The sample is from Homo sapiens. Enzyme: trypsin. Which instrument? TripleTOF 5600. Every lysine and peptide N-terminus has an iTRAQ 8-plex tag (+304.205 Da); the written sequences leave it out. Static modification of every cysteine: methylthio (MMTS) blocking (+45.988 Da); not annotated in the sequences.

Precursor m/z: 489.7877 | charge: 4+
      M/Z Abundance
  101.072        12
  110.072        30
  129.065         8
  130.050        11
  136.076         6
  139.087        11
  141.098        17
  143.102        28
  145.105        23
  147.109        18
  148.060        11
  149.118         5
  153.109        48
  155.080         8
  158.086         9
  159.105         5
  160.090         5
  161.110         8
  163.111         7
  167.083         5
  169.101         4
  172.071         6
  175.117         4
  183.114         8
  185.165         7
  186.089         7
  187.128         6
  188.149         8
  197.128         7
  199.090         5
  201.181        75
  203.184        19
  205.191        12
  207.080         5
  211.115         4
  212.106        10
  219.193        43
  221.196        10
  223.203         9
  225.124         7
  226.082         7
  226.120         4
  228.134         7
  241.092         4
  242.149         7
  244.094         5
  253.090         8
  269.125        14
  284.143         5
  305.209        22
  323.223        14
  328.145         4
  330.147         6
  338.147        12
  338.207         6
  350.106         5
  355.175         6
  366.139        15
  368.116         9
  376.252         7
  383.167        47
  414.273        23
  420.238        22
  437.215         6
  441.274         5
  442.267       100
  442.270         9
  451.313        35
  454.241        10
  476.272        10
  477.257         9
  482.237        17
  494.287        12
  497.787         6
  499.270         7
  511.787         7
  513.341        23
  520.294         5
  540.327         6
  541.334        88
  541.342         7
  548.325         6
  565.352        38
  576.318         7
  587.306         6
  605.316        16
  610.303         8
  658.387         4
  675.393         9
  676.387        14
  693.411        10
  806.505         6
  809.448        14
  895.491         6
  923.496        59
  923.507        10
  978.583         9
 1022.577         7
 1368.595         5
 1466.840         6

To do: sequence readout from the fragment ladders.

The precursor ion (m/z 489.7877, charge 4+) has a neutral mass of 1955.122 Da.

The y series goes from the C-terminus, and its starting value is water plus a proton (19.018):
y1 451.313: +432.295 = K(+304.21)
y2 565.352: +114.039 = N
y3 693.411: +128.059 = Q
y4 806.505: +113.094 = L/I
From the final y ion to the full peptide (MH+): 1149.62 = an unresolved gap

b fragments, read from the N-terminus, starting with one proton (1.007):
b1 442.270: +441.263 = H with the terminal +304.21
b2 541.342: +99.072 = V
b 809.448: +268.106 = a gap (could be H + M, in either order)
b 923.496: +114.048 = N
b 1022.577: +99.081 = V

Given the precursor mass, the b ion at 1022.577 and the y ion at 806.505 break bonds that are 128.05 apart: Q

What the steps support is HV[268.106]NVQLQNK; they leave the rest open. L = Leu or Ile.

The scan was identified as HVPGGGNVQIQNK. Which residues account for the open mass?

PGGG accounts for the 268.106 gap (calc. 268.117).
Peptide mass: 1955.116 Da (calculated).

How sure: confident
Interpreted peaks: 101.072 [Q immonium]; 110.072 [H immonium]; 172.071 [int(GGG)]; 269.125 [int(PGGG)]; 305.209 [cleaved tag]; 383.167 [int(PGGGN)]; 414.273 [a1]; 442.270 [b1]; 451.313 [y1]; 482.237 [int(PGGGNV)]; 511.787 [b8^2]; 513.341 [a2]; 541.342 [b2]; 548.325 [y2-17]; 565.352 [y2]; 676.387 [y3-17]; 693.411 [y3]; 806.505 [y4]; 809.448 [b6]; 923.496 [b7]; 1022.577 [b8]